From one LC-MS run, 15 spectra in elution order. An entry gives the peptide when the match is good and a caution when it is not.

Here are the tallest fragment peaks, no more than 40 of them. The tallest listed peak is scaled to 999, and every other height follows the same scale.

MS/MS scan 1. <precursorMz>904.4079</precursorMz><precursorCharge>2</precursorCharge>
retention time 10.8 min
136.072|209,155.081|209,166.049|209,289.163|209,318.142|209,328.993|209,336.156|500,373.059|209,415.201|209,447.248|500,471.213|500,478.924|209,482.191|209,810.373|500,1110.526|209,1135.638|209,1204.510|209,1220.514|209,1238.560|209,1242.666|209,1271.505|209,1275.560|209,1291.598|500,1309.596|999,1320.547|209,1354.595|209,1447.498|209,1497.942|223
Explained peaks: 447.248 is y4+ | 1238.560 is y11+ | 1309.596 is y12+ +A | 810.373 is y14++ +FY | 336.156 is b3+ +TSF | 1291.598 is y12-H2O+ | 318.142 is b3-H2O+
Ranked matches:
1) TSFYAEQGGQEYDKGK - 90%

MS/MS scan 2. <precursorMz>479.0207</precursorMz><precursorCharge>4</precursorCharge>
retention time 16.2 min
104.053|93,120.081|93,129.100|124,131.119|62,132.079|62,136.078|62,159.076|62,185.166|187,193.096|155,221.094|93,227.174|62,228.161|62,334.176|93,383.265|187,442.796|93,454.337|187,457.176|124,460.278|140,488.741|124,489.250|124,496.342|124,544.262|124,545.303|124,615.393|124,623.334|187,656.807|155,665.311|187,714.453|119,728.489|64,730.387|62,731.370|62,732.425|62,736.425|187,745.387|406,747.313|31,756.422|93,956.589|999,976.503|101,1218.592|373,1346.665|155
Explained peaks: 732.425 is y6+ | 976.503 is y8+ +DE | 488.741 is y8++ | 1218.592 is y10+ +NQ | 1346.665 is y11+ +Q | 730.387 is y12++ +I | 454.337 is b4+ | 544.262 is y9-NH3++ | 665.311 is y11-NH3++ | 104.053 is M immonium
Ranked matches:
1) VKLLIQNQDEMIKQGR - 90%

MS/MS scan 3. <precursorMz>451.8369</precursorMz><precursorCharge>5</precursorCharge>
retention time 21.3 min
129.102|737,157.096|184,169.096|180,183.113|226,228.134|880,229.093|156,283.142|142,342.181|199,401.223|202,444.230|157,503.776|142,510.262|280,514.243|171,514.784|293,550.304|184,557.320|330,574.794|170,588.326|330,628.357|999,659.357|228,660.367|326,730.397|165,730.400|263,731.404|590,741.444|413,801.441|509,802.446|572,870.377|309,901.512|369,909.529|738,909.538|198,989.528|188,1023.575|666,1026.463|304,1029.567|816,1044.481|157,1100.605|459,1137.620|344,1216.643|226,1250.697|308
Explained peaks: 588.326 is y4+ | 659.357 is y5+ +A | 730.400 is y6+ +A | 801.441 is y7+ +A | 401.223 is y7++ | 514.784 is y10++ +GAV | 550.304 is y11++ +A | 157.096 is b2+ +GV | 1026.463 is b10-NH3+ | 129.102 is a2+ | 228.134 is GAV internal
Ranked matches:
1) GVDNKNQEASIAGAVAAAHYIR - 90%

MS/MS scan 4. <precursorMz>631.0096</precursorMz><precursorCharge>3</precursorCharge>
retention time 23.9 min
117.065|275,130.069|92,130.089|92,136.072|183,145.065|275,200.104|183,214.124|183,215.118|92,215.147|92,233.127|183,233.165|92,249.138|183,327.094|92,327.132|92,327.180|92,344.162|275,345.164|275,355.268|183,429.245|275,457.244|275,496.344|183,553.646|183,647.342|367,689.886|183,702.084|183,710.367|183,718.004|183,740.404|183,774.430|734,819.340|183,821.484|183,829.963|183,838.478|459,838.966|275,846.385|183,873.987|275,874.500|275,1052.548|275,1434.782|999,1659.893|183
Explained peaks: 1434.782 is y13+ | 774.430 is y14++ +I | 838.478 is y15++ +Q | 873.987 is y16++ +A | 344.162 is b4+ | 457.244 is b5+ +I | 215.118 is y4-NH3++ | 829.963 is y15-NH3++ | 327.132 is b4-NH3+ | 821.484 is b9-H2O+ | 117.065 is a2+ | 429.245 is a5+ | 200.104 is AQ internal
Ranked matches:
1) SGAQIGVILGKEEYLEGK - 60%

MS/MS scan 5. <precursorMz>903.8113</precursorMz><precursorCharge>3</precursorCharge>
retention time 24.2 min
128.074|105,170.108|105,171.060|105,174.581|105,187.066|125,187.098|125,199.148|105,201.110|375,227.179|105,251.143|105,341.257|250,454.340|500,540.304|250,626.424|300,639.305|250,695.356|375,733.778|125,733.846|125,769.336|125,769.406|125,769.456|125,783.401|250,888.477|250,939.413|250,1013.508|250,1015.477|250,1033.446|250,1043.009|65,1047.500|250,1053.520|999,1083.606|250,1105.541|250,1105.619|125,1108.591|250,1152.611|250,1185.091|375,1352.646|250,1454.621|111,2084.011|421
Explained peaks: 783.401 is y6+ | 1053.520 is y9+ +GVN | 1152.611 is y10+ +V | 2084.011 is y19+ | 1185.091 is y22++ +ITA | 341.257 is b3+ +KVI | 454.340 is b4+ +I | 626.424 is b6+ +TA | 1083.606 is b11+
Ranked matches:
1) KVIITAPSSDAPMFVVGVNEDKYTK - 90%

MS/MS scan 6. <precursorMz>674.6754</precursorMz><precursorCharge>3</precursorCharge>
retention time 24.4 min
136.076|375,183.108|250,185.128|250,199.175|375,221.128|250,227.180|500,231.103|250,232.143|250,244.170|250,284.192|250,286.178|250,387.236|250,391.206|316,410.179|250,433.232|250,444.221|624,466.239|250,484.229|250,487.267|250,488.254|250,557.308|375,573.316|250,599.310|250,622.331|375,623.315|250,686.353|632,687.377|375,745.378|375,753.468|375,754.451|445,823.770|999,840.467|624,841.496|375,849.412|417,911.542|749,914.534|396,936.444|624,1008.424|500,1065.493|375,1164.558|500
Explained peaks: 232.143 is y2+ +GR | 444.221 is y4+ +PD | 557.308 is y5+ +L | 686.353 is y6+ +E | 849.412 is y7+ +Y | 936.444 is y8+ +S | 1065.493 is y9+ +E | 1164.558 is y10+ +V | 185.128 is b2+ +LA | 745.378 is b7+ | 840.467 is b8-H2O+ | 136.076 is Y immonium
Ranked matches:
1) LAQETTTLVESYELPDGR - 99%

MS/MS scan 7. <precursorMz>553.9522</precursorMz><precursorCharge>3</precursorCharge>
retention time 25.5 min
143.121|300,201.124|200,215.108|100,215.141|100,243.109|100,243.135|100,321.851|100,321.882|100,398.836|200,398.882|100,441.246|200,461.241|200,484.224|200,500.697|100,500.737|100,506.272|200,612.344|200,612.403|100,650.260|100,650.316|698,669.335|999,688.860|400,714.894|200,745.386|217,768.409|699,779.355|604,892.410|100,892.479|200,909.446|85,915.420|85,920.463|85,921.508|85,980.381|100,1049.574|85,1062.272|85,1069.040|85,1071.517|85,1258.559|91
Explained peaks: 650.316 is y6+ | 779.355 is y7+ +E | 669.335 is b6+ | 768.409 is b7+ +V | 441.246 is b8++ +I | 201.124 is TV internal | 215.141 is IE-CO internal | 243.135 is IE internal
Ranked matches:
1) HVVFGEVIEGMDTVK - 90%

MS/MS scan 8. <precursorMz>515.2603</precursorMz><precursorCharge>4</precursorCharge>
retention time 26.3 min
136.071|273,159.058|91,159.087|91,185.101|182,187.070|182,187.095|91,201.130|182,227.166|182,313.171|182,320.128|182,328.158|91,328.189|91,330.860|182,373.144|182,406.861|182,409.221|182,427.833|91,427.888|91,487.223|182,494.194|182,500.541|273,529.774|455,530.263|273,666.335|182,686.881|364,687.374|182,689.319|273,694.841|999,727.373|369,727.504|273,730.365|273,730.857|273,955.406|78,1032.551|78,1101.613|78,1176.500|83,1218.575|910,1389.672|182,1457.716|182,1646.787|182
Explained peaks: 529.774 is y9++ | 1218.575 is y10+ +C(cam) | 406.861 is y10+++ | 666.335 is y11++ +L | 694.841 is y12++ +G | 730.365 is y13++ +A | 727.373 is b7+
Ranked matches:
1) LLGEWAGLC(cam)QLDREGNAR - 90%

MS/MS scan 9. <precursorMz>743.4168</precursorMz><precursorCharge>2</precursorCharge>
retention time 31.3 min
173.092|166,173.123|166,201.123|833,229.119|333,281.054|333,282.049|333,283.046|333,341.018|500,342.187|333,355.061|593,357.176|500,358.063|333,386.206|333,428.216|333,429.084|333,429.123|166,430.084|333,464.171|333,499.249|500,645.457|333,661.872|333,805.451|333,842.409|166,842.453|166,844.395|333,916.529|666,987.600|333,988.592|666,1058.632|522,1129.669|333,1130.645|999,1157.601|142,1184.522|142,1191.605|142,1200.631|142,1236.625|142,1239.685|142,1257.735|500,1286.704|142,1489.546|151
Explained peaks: 916.529 is y9+ | 987.600 is y10+ +A | 1058.632 is y11+ +A | 1129.669 is y12+ +A | 1257.735 is y13+ +Q | 229.119 is b2+ +DI | 357.176 is b3+ +Q | 428.216 is b4+ +A | 499.249 is b5+ +A | 842.409 is b9+ | 1239.685 is y13-H2O+ | 201.123 is a2+ | 386.206 is SNAL internal
Ranked matches:
1) DIQAAASNALLSIAK - 90%

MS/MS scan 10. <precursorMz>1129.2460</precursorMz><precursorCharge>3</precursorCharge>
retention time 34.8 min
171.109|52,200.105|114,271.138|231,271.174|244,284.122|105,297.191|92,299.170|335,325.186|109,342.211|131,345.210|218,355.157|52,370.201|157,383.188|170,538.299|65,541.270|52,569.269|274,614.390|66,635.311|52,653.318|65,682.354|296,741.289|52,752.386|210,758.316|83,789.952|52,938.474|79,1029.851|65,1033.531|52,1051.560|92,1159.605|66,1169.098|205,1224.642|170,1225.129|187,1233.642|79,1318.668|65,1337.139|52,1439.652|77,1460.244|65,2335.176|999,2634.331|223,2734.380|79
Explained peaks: 345.210 is y3+ +PTK | 614.390 is y6+ +LGV | 2335.176 is y23+ | 1224.642 is y24++ +I | 2634.331 is y25+ +W | 1460.244 is y28++ +ADV | 200.105 is b3+ +AGA | 299.170 is b4+ +V | 370.201 is b5+ +A | 538.299 is b7+ +PA | 653.318 is b8+ +D | 752.386 is b9+ +V | 938.474 is b10+ +W | 1051.560 is b11+ +I | 635.311 is b8-H2O+ | 1033.531 is b11-H2O+ | 271.174 is a4+ | 342.211 is a5+ | 284.122 is PAD internal | 569.269 is PADVW internal | 682.354 is PADVWI internal
Ranked matches:
1) AGAVAPADVWIPAGNTGMEPGKTSFFQALGVPTK - 90%

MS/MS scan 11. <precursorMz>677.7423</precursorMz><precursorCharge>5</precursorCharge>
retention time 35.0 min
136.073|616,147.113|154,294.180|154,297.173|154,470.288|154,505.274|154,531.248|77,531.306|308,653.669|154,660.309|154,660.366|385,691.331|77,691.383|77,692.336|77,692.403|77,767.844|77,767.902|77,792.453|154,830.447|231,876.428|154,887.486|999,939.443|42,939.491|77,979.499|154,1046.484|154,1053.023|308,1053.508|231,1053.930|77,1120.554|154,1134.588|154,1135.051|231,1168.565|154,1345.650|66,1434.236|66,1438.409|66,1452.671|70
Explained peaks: 147.113 is y1+ +K | 531.306 is y5+ | 660.366 is y6+ +E | 830.447 is y8+ +GI | 887.486 is y9+ +G | 979.499 is b17++ | 1053.023 is b18++ +F | 136.073 is Y immonium
Ranked matches:
1) SFKEVLEGKYDHLPENAFYMVGGIEDVVAK - 60%

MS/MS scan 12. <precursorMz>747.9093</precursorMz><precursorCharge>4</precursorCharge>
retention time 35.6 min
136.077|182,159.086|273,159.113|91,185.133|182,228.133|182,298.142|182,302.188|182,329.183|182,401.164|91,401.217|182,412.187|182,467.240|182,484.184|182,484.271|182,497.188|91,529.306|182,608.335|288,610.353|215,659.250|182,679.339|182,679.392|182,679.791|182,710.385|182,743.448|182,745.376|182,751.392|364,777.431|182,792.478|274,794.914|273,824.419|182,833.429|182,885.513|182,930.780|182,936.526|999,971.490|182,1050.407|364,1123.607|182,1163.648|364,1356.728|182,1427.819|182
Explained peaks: 608.335 is y5+ | 936.526 is y9+ | 1163.648 is y12+ +GGL | 885.513 is b9+ | 228.133 is GGL internal | 329.183 is AISG internal | 136.077 is Y immonium
Ranked matches:
1) ALKTADLTAGQWVAISGAAGGLGSLAVQYAK - 60%

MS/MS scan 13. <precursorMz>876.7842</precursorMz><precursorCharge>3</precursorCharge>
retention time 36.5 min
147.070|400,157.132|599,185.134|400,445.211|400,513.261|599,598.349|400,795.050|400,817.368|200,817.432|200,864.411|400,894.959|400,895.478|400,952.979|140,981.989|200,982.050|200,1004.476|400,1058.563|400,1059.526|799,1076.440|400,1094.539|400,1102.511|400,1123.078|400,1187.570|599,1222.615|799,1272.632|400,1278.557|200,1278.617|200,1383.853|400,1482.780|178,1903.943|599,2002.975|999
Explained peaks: 894.959 is y15++ | 1903.943 is y16+ +D | 2002.975 is y17+ +V | 1222.615 is y21++ | 513.261 is b5+ | 1058.563 is b10+ | 157.132 is a2+
Ranked matches:
1) ALAEQIVDFAAYREQLSNYLSAR - 90%

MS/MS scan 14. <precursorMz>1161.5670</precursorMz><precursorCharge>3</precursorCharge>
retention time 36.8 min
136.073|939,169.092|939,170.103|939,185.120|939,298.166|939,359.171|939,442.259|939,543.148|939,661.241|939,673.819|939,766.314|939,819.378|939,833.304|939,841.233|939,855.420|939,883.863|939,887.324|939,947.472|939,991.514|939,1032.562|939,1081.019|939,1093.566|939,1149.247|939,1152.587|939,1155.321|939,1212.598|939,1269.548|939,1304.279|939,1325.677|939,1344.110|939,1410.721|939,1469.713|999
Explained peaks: 1032.562 is y10+ | 855.420 is y17++ | 947.472 is y19++ +IA | 1325.677 is y26++ | 359.171 is b3+ +NMI
Ranked matches:
1) NMITGTSQADC(cam)AILIIAGGTGEFEAGISKDGQTR - 60%

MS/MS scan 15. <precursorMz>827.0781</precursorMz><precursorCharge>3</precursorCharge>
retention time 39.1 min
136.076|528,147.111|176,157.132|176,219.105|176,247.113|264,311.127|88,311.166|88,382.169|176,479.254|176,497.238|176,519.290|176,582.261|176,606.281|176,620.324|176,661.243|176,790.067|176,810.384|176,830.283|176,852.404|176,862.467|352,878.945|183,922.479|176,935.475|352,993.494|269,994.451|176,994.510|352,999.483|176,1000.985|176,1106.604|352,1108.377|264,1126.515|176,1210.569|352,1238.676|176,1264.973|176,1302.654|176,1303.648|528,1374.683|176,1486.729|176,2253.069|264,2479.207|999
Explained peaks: 519.290 is y4+ | 862.467 is y7+ +ELT | 993.494 is y8+ +M | 1106.604 is y9+ +L | 935.475 is y16++ | 1000.985 is y17++ +M | 2253.069 is y19+ +DH | 479.254 is b4+ | 1210.569 is b11+ | 1486.729 is b13+ +YL | 136.076 is Y immonium
Ranked matches:
1) ILDHMIETGAEYLMELTDKTR - 90%

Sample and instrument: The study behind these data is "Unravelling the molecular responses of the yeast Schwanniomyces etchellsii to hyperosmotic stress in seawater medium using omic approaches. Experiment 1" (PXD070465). Sample details: organism: Schwanniomyces etchellsii; strain: CECT 11406; material: yeast cells. The sample was digested using trypsin. The instrument used was TripleTOF 6600+.